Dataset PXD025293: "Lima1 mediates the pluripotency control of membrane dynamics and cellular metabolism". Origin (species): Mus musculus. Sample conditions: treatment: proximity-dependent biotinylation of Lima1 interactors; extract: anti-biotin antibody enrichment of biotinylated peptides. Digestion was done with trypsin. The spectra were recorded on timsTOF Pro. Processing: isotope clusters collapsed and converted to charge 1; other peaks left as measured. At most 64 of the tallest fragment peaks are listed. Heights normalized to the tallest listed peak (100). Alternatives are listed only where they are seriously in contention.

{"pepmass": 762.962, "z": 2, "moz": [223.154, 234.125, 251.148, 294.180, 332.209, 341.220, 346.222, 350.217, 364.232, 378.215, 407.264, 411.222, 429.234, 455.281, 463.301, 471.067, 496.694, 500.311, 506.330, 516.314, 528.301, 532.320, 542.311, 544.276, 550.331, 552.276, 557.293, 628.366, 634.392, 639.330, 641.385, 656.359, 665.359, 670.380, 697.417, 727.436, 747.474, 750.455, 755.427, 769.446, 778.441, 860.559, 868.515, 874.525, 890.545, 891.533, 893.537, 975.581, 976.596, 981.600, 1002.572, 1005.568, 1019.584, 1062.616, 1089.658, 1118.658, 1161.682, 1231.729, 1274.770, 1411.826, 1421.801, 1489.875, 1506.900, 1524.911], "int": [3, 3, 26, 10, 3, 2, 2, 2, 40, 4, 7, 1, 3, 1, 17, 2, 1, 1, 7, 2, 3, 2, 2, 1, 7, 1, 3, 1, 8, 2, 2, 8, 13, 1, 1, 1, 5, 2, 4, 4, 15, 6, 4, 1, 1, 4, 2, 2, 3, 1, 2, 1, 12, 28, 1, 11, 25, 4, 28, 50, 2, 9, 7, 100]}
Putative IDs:
* LHLVSDLLQVLFK, 99%
Mods: none
Molecular formula: C73H121N17O18
Calculated mass: 1523.9076 Da
Explained intensity: 83%
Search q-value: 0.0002
Protein match: FIGNL1-interacting regulator of recombination and mitosis (Firrm, Q3TQQ9)
Protein positions: 172-184
Order not shown by the fragments: F12-K13
Ion assignments:
m/z 223.154: a2
m/z 251.148: b2
m/z 294.180: y2
m/z 341.220: internal-LQV
m/z 346.222: b3-H2O
m/z 350.217: internal-HLV
m/z 364.232: b3
m/z 407.264: y3
m/z 429.234: internal-SDLL
m/z 463.301: b4
m/z 506.330: y4
m/z 532.320: b5-H2O
m/z 550.331: b5
m/z 634.392: y5
m/z 665.359: b6
m/z 697.417: y12-H2O++
m/z 747.474: y6
m/z 778.441: b7
m/z 860.559: y7
m/z 891.533: b8
m/z 975.581: y8
m/z 1019.584: b9
m/z 1062.616: y9
m/z 1118.658: b10
m/z 1161.682: y10
m/z 1231.729: b11
m/z 1274.770: y11
m/z 1411.826: y12
m/z 1524.911: parent